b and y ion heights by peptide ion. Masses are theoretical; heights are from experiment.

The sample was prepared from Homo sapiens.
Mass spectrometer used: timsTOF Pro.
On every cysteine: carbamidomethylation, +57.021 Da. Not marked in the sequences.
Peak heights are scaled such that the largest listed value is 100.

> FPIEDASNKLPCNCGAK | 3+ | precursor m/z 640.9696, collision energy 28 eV
<pre>
245.128[56] (b2+)
403.668[84] (y7++)
558.290[49] (b10++)
624.795[79] (y11++)
760.351[100] (b7+)
806.328[44] (y7+)
874.394[62] (b8+)
919.412[52] (y8+)
1002.489[9] (b9+)
</pre>

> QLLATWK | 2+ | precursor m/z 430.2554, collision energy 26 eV
<pre>
333.192[11] (y2+)
434.240[36] (y3+)
505.277[89] (y4+)
618.361[100] (y5+)
731.445[43] (y6+)
</pre>

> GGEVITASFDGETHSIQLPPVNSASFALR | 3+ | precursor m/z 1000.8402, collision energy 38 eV
<pre>
244.093[61] (b3+)
297.174[16] (y5++)
343.161[54] (b4+)
456.245[57] (b5+)
531.291[66] (y10++)
557.293[55] (b6+)
579.817[100] (y11++)
628.330[65] (b7+)
636.359[63] (y12++)
715.362[25] (b8+)
751.410[45] (y7+)
801.376[28] (b16++)
862.430[38] (b9+)
865.405[49] (b17++)
865.453[13] (y8+)
919.500[52] (y17++)
921.947[6] (b18++)
970.473[49] (b19++)
1012.532[45] (y19++)
1061.574[30] (y10+)
1070.045[49] (y20++)
1125.556[59] (b22++)
1143.579[49] (y21++)
1158.627[63] (y11+)
1163.521[36] (b12+)
1222.614[7] (y23++)
1264.569[30] (b13+)
1271.711[41] (y12+)
1273.138[71] (y24++)
1329.680[22] (y25++)
1399.769[29] (y13+)
1413.701[19] (b28++)
</pre>

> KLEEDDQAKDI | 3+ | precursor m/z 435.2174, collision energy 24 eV
<pre>
242.186[29] (b2+)
371.229[59] (b3+)
375.224[66] (y3+)
446.261[100] (y4+)
500.271[25] (b4+)
574.320[18] (y5+)
586.775[33] (b10++)
615.298[31] (b5+)
730.325[29] (b6+)
858.384[18] (b7+)
929.421[12] (b8+)
</pre>

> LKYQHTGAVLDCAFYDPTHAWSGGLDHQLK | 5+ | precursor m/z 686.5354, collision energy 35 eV
<pre>
242.186[12] (b2+)
263.161[52] (y4++)
320.674[64] (y5++)
388.255[27] (y3+)
405.250[15] (b3+)
414.722[69] (b7++)
450.240[100] (b8++)
499.775[47] (b9++)
525.314[35] (y4+)
556.317[51] (b10++)
613.830[57] (b11++)
640.341[52] (y5+)
670.367[25] (b5+)
674.841[30] (y12++)
693.845[28] (b12++)
725.365[51] (y13++)
729.364[35] (b13++)
771.415[33] (b6+)
773.892[43] (y14++)
802.898[38] (b14++)
828.436[44] (b7+)
831.405[50] (y15++)
867.468[22] (y8+)
884.430[48] (b15++)
899.473[39] (b8+)
912.937[55] (y16++)
954.500[32] (y9+)
986.471[48] (y17++)
998.542[53] (b9+)
1021.990[44] (y18++)
1140.580[6] (y10+)
1226.653[6] (b11+)
1265.595[15] (y22++)
</pre>

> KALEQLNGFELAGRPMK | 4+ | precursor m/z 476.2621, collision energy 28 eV
<pre>
375.206[95] (y3+)
442.266[44] (b4+)
451.250[99] (y8++)
570.325[57] (b5+)
588.329[72] (y5+)
610.316[89] (y11++)
659.366[100] (y6+)
901.492[60] (y8+)
</pre>

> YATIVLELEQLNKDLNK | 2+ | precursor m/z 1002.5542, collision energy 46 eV
<pre>
336.155[91] (b3+)
374.240[71] (y3+)
449.239[100] (b4+)
489.267[74] (y4+)
548.308[47] (b5+)
617.362[71] (y5+)
731.405[69] (y6+)
790.435[94] (b7+)
903.519[82] (b8+)
972.547[54] (y8+)
1456.801[46] (y12+)
</pre>

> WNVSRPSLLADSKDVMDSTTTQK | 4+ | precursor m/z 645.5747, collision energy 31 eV
<pre>
301.130[44] (b2+)
370.696[100] (b6++)
376.219[41] (y3+)
400.198[26] (b3+)
477.267[36] (y4+)
527.296[75] (b9++)
578.314[39] (y5+)
627.306[52] (y11++)
643.331[46] (b5+)
665.346[65] (y6+)
670.822[21] (y12++)
728.335[34] (y13++)
780.373[31] (y7+)
785.405[46] (b14++)
820.396[45] (y15++)
876.938[56] (y16++)
911.414[61] (y8+)
940.500[25] (b8+)
1010.482[25] (y9+)
1053.584[36] (b9+)
1124.621[27] (b10+)
1125.509[48] (y10+)
</pre>

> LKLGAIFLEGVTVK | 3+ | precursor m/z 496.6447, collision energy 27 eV
<pre>
372.244[95] (b7++)
373.226[100] (y7++)
446.297[65] (y4+)
446.761[93] (y8++)
483.329[88] (b5+)
503.303[52] (y9++)
503.319[89] (y5+)
571.353[36] (b11++)
596.413[92] (b6+)
632.361[80] (y6+)
743.481[68] (b7+)
745.445[67] (y7+)
856.565[44] (b8+)
892.514[56] (y8+)
985.608[48] (b9+)
</pre>